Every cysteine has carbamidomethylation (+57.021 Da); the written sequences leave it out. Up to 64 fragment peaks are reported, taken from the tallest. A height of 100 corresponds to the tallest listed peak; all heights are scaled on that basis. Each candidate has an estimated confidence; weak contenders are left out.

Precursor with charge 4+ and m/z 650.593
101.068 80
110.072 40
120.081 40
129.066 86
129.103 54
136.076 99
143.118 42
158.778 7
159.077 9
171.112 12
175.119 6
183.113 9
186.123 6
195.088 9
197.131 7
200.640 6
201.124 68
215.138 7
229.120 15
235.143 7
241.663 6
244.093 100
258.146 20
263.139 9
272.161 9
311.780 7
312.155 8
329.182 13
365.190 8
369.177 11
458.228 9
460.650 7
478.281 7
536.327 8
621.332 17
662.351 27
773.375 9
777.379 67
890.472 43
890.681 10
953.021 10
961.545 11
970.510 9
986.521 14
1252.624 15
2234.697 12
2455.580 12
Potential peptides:
* GADLTGIVDVLHGVAYQIDSNGKEK: 0.90
Theoretical neutral mass: 2598.3289 Da
Measured neutral mass: 2598.343 Da
Matched peaks:
244.093,b3
136.076,imm. Y
129.066,b2
201.124,internal DL-CO
777.379,y7
129.103,y1-H2O
890.472,y8
143.118,internal GI-CO
110.072,imm. H
662.351,y6
258.146,y2-H2O
229.120,internal DL
1252.624,y11
986.521,y18++
171.112,internal GI
195.088,internal HG
159.077,internal TG
272.161,internal LTG
458.228,b5
197.131,internal LT-H2O
215.138,internal LT

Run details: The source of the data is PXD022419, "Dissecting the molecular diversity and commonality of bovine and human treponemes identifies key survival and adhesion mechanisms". Conditions of this sample: organism: Treponema sp. T19; material: cell pellet. Digested with trypsin. Acquired on Q Exactive.